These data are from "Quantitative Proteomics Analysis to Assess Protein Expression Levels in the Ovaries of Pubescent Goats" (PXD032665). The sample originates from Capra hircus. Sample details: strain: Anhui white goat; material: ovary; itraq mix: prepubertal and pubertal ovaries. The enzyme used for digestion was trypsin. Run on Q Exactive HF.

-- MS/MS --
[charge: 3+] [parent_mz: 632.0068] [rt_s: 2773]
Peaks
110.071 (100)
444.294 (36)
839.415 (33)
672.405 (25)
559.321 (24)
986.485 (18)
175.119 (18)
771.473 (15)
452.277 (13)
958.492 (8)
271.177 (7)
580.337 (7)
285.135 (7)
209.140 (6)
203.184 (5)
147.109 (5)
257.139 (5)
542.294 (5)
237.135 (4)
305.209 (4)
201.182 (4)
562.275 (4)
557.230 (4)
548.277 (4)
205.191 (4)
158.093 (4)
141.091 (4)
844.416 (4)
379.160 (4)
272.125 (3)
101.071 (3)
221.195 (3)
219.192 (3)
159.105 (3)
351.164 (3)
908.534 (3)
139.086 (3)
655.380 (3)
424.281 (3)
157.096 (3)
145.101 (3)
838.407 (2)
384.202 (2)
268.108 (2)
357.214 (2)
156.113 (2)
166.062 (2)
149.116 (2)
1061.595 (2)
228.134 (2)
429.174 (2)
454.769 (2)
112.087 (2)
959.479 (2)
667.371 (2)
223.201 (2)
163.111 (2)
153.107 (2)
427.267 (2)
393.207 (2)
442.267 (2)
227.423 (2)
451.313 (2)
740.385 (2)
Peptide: (itraq8)-FQSGDFHVIN(deam)GVLR
Conf.: 0.99
PTMs: an iTRAQ 8-plex tag on the N-terminus and deamidation on N10 | Calculated monoisotopic mass: 1893.0052 Da | Intensity explained: 79% | Bonds covered: 10 of 13 | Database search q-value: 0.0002 | Protein match: Exportin-2 (CSE1L, A0A8C2SFR4) | Residues: 187-200 | Species: Capra hircus | Order not fixed by the main ion series: G4-D5, G11-L13
Interpreted peaks: 175.119 (y1); 444.294 (y4); 559.321 (y5); 672.405 (y6); 771.473 (y7); 908.534 (y8); 454.769 (y8 2+); 452.277 (b1); 580.337 (b2); 667.371 (b3); 839.415 (b5); 986.485 (b6); 562.275 (b7 2+); 158.093 (y1-NH3); 271.177 (y2-NH3); 427.267 (y4-NH3); 542.294 (y5-NH3); 655.380 (y6-NH3); 424.281 (a1); 958.492 (a6); 157.096 (internal GV); 209.140 (internal HV-CO); 237.135 (internal HV); 257.139 (internal FH-CO); 272.125 (internal N(deam)GV); 285.135 (internal FH); 384.202 (internal FHV); 101.071 (immonium Q); 110.071 (immonium H); 112.087 (immonium R-NH3)